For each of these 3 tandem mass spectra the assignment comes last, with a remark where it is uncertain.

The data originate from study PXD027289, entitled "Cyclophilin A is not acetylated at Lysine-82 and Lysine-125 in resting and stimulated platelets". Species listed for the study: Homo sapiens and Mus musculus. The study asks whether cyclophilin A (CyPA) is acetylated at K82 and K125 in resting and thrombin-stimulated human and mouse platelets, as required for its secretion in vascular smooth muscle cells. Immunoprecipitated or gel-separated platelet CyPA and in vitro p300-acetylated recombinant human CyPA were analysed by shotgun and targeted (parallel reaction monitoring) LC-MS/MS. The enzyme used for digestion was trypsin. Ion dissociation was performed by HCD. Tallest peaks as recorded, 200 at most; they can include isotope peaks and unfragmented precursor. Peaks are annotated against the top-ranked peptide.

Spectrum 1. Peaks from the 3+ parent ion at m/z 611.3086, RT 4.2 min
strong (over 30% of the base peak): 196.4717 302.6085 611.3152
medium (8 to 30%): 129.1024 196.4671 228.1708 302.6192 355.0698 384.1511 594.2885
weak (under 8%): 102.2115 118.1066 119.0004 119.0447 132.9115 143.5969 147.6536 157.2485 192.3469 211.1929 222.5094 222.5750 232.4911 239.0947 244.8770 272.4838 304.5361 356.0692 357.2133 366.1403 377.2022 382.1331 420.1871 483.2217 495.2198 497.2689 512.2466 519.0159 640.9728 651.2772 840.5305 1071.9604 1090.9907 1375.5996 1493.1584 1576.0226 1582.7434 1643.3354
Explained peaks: b5 594.29
Best match: NQHTLSQPLTDEHLQA, 50%; else another sequence or form, 50%

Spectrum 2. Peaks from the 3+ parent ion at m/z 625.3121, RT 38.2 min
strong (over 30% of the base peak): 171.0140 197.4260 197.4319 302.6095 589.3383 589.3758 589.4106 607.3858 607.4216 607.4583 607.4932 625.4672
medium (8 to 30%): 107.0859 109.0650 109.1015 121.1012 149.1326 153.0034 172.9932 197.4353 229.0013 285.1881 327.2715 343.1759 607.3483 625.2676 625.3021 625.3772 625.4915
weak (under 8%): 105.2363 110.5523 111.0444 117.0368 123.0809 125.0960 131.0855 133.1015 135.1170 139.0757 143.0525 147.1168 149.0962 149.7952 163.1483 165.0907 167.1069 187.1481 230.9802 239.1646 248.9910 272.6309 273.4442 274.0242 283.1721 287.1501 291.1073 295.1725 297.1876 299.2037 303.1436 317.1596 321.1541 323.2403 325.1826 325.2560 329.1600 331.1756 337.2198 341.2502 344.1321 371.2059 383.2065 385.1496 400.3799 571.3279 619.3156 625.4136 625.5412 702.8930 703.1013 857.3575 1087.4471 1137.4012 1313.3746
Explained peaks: nothing assigned
Best match: not identified

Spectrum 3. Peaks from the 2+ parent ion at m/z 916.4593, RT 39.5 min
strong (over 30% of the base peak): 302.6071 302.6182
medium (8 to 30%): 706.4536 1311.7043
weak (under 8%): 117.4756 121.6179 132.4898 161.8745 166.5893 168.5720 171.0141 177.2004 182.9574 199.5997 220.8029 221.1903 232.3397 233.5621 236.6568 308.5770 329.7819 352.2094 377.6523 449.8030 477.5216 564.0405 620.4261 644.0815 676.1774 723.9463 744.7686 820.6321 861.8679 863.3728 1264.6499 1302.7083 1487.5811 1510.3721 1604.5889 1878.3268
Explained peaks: b11 1311.70
Best match: EVVDELKQQNKEDEK selected as M+1, 45%; else another sequence or form, 55%